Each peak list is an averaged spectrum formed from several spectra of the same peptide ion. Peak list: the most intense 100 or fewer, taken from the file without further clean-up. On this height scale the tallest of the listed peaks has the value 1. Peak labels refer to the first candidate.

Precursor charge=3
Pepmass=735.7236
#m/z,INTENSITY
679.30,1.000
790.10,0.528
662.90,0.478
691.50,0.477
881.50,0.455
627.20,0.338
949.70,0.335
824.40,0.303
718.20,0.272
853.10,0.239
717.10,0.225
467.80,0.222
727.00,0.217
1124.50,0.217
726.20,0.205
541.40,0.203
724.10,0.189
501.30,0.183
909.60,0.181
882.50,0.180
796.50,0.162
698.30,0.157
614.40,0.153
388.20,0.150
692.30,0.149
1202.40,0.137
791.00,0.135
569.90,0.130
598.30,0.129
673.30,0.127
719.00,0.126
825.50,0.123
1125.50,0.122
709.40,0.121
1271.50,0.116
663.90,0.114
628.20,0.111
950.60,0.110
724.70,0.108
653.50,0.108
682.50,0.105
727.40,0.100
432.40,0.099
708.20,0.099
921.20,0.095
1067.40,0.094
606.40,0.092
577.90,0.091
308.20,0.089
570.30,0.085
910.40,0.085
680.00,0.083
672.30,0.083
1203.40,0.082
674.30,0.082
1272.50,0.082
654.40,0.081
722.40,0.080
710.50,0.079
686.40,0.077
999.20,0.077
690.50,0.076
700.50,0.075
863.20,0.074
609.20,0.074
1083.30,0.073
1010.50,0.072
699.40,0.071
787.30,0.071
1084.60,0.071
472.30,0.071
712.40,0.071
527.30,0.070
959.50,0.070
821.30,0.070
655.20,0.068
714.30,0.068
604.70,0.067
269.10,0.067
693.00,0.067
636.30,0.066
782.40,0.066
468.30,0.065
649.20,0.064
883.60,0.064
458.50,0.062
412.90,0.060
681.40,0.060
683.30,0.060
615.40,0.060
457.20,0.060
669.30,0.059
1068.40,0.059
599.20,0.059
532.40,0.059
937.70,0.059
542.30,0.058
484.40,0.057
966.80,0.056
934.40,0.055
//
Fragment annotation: 388.20 y4, 501.30 y5 +I, 614.40 y6 +I, 824.40 y8 +PI, 881.50 y9 +G, 1010.50 y10 +E, 1067.40 y11 +G, 1124.50 y12 +G, 1271.50 y13 +F, 636.30 y13(2+), 790.10 y16(2+) +VHA, 921.20 y18(2+) +FD, 949.70 y19(2+) +G, 679.30 y20(3+) +H, 308.20 b3 +IGH, 627.20 b6 +GFD, 726.20 b7 +V, 863.20 b8 +H, 934.40 b9 +A, 467.80 b9(2+), 541.40 b10(2+) +F, 569.90 b11(2+) +G, 598.30 b12(2+) +G, 662.90 b13(2+) +E, 691.50 b14(2+) +G, 796.50 b16(2+) +PI, 853.10 b17(2+) +I, 909.60 b18(2+) +I, 709.40 y7-H2O, 609.20 b6-H2O, 708.20 b7-H2O, 698.30 a7 or y21(3+), 615.40 y6 13C, 628.20 b6 13C, 825.50 y8 13C, 882.50 y9 13C, 1068.40 y11 13C, 1125.50 y12 13C, 1272.50 y13 13C
Assignment: IGHGFDVHAFGGEGPIIIGGVR, probability 0.99
PTMs: none; Molecular formula: C101H153N29O27; Calculated monoisotopic mass: 2204.1491 Da; Share of listed intensity explained: 59%; Protein match: 2-C-methyl-D-erythritol 2,4-cyclodiphosphate synthase (ispF, P62617); Location: 3-24; Taxon: Escherichia coli

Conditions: The biological source of the sample is Escherichia coli. Frag. method: CID. The fragment scans are low resolution (about ±0.5 m/z).